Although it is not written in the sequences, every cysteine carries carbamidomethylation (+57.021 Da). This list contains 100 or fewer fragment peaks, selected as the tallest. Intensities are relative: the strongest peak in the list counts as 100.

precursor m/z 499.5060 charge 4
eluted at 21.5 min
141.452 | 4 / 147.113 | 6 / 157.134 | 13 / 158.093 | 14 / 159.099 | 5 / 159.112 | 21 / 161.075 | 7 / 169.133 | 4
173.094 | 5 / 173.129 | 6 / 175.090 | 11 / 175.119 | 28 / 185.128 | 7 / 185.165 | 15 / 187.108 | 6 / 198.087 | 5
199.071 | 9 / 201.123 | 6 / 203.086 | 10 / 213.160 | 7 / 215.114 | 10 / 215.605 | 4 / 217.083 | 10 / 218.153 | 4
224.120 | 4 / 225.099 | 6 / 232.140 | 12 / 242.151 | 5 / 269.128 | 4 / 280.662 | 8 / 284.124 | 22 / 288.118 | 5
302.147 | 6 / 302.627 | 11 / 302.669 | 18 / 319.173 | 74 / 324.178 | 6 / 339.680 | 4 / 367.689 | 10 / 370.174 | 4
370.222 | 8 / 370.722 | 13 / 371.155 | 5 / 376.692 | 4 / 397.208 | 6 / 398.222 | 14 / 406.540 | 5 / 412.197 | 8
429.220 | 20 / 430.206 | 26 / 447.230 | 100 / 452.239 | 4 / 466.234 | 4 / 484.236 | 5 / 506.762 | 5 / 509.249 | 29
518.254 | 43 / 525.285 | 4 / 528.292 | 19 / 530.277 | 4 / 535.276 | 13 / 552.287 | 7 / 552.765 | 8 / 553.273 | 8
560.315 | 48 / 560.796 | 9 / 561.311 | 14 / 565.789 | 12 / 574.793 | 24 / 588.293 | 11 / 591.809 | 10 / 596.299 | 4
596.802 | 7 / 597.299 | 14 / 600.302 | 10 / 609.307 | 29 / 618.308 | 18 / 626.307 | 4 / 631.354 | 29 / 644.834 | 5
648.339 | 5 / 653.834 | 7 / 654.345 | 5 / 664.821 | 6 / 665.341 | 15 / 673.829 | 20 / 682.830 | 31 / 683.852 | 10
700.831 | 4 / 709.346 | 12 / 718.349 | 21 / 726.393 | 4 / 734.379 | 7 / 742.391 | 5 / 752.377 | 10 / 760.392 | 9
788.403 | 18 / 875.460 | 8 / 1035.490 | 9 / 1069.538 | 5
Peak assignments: y1 +R 175.119; y2 +G 232.140; y3 +S 319.173; y4 +Q 447.230; y4 2+ 224.120; y5 +L 560.315; y5 2+ 280.662; y6 +A 631.354; y7 +E 760.392; b4 528.292; b5 +H 665.341; b6 +S 752.377; b6 2+ 376.692; b9 +PAD 1035.490; b9 2+ 518.254; b10 2+ +L 574.793; b11 2+ +S 618.308; b12 2+ +E 682.830; b13 2+ +A 718.349; y1-NH3 158.093; y2-NH3 215.114; y3-NH3 302.147; y4-H2O 429.220; y4-NH3 430.206; y4-NH3 2+ 215.605; y7-H2O 742.391; b6-H2O 2+ 367.689; b9-H2O 2+ 509.249; b10-H2O 2+ 565.789; b11-H2O 2+ 609.307; b12-H2O 2+ 673.829; b13-H2O 2+ 709.346; int AL-CO 157.134; int LS-CO 173.129; int AL 185.128; int SE-H2O 199.071; int LS 201.123; int SE 217.083; int HS 225.099; int LQ 242.151; int PAD 284.124; int SEA 288.118; int SPAD 371.155; int PADL 397.208; int PADLS 484.236
Peptide candidates:
#1 KRQDHSPADLSEALQSGR (99%)
PTMs: none
Theoretical neutral mass: 1993.9930 Da
Intensity explained: 65%
Cleavages seen: 12 of 17
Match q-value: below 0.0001
Neutral mass: 1993.995 Da
Residues the ladder does not order: K1-D4, P7-D9

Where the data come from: The specimen is from Echinococcus multilocularis. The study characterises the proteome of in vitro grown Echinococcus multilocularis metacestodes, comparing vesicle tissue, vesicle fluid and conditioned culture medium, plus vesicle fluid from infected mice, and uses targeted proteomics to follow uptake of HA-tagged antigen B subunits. Sample details: material: metacestode vesicle tissue; method: nanoLC C18, Q Exactive, data-dependent label-free. Protease used: trypsin. The data were collected using HCD fragmentation.